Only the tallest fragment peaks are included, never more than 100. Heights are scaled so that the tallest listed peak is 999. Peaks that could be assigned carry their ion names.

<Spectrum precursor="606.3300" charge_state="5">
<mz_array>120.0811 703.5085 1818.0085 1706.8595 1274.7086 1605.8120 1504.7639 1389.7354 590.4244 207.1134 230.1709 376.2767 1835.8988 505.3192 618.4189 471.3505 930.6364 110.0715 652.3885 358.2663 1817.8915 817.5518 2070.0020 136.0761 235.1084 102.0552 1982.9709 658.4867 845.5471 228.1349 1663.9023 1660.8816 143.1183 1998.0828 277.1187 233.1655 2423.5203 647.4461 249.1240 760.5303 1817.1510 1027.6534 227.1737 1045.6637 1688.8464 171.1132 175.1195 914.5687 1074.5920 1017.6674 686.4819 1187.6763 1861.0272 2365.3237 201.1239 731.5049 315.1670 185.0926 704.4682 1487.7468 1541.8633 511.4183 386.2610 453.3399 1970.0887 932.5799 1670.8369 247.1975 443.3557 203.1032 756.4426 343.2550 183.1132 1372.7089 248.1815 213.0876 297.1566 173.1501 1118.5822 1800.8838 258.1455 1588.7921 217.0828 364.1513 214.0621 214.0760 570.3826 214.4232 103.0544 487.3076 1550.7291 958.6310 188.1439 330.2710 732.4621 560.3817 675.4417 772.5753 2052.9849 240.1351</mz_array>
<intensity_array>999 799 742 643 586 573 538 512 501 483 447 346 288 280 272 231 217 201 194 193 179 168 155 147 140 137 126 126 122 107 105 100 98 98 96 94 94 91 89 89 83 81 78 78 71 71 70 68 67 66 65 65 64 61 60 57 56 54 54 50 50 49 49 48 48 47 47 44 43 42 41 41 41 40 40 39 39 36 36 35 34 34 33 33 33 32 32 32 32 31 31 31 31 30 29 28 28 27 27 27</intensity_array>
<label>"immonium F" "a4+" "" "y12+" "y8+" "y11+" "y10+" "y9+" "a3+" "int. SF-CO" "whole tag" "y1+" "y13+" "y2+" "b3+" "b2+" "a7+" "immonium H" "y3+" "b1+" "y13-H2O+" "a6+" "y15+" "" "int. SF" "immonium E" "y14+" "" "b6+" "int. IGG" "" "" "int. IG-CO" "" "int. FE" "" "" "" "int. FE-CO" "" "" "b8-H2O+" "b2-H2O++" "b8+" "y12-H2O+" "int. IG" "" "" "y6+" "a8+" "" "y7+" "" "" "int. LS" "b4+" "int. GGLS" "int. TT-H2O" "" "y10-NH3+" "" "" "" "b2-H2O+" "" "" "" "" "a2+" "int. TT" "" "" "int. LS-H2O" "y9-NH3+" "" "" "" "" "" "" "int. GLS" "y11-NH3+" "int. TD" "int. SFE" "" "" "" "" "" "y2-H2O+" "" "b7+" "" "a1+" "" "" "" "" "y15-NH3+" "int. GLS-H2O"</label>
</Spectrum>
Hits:
1. [+229.1629]-KLFIGGLSFETTDDSLREHFEK[+229.1629] - confident, 99%
Modifications: a TMT 6/10/11-plex tag on the N-terminus and a TMT 6/10/11-plex tag on K22 | Molecular formula: C132[13C]8H217N31[15N]2O41 | Monoisotopic mass: 3026.6119 Da | Precursor mass error: +0.6 ppm | Backbone bonds with an ion: 18 of 21 | Taxon: Homo sapiens | Measured neutral mass: 3026.614 Da

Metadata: Sample species: Homo sapiens. Sample details: strain: iPSC line with NKX2-1 GFP and SFTPC tdTomato reporters; material: iPSC-derived alveolar epithelial type 2 cells; genotype: doxycycline-inducible KRAS G12D in AAVS1; extract: whole proteome; tmt mix: doxycycline vs vehicle. Protein cleavage by trypsin. Instrument for these spectra: Q Exactive HF-X. The software merged each recognised isotope cluster into one peak at charge 1.